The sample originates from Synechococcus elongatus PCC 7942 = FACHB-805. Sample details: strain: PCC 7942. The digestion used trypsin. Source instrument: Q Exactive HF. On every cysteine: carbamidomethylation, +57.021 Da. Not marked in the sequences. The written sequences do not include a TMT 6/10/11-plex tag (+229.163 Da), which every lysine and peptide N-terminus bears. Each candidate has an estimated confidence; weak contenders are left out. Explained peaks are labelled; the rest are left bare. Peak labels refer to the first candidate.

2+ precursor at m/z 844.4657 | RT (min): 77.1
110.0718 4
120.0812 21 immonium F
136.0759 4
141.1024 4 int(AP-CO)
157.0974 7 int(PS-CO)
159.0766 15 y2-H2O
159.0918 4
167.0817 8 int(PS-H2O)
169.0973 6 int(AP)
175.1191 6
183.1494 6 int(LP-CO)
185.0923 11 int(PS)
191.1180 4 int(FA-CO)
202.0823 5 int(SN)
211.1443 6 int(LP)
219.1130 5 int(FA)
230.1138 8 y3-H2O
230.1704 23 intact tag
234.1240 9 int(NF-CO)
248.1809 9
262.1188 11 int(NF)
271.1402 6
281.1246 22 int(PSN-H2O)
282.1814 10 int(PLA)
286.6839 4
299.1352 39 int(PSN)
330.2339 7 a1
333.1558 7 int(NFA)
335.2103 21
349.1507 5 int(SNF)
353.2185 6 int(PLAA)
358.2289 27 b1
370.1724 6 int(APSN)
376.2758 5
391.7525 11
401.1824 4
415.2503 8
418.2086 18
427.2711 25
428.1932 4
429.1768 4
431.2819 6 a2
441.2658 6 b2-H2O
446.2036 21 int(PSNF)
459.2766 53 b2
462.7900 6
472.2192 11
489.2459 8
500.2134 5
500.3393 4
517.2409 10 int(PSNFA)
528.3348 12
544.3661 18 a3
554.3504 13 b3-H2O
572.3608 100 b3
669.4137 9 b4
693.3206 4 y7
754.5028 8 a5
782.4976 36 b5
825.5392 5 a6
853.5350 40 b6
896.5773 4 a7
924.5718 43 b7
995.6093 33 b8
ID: QTLPLAAAPSNFAGT
How sure: 99%
PTMs: only the fixed ones
Molecular formula: C73[13C]4H123N18[15N]O23
Precursor error: +1.5 ppm
Backbone bonds with an ion: 8 of 14
Species: Synechococcus elongatus
Precursor neutral mass: 1686.917 Da